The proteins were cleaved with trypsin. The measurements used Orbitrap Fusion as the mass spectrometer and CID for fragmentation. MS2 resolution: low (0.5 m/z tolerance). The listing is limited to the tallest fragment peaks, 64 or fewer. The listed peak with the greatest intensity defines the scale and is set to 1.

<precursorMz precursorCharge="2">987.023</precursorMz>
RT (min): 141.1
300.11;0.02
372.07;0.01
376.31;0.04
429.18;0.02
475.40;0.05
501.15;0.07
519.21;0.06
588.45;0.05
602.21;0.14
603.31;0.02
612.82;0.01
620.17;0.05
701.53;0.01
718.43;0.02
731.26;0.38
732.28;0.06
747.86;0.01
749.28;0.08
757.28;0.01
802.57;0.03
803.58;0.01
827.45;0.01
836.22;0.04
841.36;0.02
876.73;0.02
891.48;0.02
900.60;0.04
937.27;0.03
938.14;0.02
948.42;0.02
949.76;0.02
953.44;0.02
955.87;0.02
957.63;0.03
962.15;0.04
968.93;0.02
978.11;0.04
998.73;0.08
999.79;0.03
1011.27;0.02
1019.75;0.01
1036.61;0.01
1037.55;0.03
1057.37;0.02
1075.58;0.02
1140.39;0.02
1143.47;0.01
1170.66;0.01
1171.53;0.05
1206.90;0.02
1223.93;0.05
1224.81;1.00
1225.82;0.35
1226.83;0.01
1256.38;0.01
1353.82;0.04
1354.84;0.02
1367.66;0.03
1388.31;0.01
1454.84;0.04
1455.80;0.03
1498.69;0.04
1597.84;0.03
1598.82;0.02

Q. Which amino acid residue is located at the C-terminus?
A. Lysine (K).

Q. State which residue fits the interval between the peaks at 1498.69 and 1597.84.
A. The step is 99.15; valine (V) has residue mass 99.07 and matches it.

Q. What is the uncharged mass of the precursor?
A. The neutral mass is 1972.031 Da, from (m/z − 1.00728) × 2.

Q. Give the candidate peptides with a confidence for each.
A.
  (+42.01)-MESETEPEPVTLLVK(+229.16), 0.99

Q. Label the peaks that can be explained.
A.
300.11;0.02 ?
372.07;0.01 ?
376.31;0.04 y1+
429.18;0.02 ?
475.40;0.05 y2+
501.15;0.07 b4-H2O+
519.21;0.06 b4+
588.45;0.05 y3+
602.21;0.14 b5-H2O+
603.31;0.02 b5-H2O+ M+1
612.82;0.01 ?
620.17;0.05 b5+
701.53;0.01 y4+
718.43;0.02 ?
731.26;0.38 b6-H2O+
732.28;0.06 ?
747.86;0.01 ?
749.28;0.08 b6+
757.28;0.01 ?
802.57;0.03 y5+
803.58;0.01 y5+ M+1
827.45;0.01 ?
836.22;0.04 y13++
841.36;0.02 ?
876.73;0.02 ?
891.48;0.02 ?
900.60;0.04 y14++
937.27;0.03 ?
938.14;0.02 ?
948.42;0.02 ?
949.76;0.02 ?
953.44;0.02 ?
955.87;0.02 ?
957.63;0.03 ?
962.15;0.04 ?
968.93;0.02 ?
978.11;0.04 prec-H2O++
998.73;0.08 y7+
999.79;0.03 y7+ M+1
1011.27;0.02 ?
1019.75;0.01 ?
1036.61;0.01 ?
1037.55;0.03 ?
1057.37;0.02 ?
1075.58;0.02 ?
1140.39;0.02 ?
1143.47;0.01 ?
1170.66;0.01 ?
1171.53;0.05 b10+
1206.90;0.02 y9-H2O+
1223.93;0.05 ?
1224.81;1.00 y9+
1225.82;0.35 y9+ M+1
1226.83;0.01 ?
1256.38;0.01 ?
1353.82;0.04 y10+
1354.84;0.02 y10+ M+1
1367.66;0.03 b12-H2O+
1388.31;0.01 ?
1454.84;0.04 y11+
1455.80;0.03 y11+ M+1
1498.69;0.04 b13+
1597.84;0.03 b14+
1598.82;0.02 b14+ M+1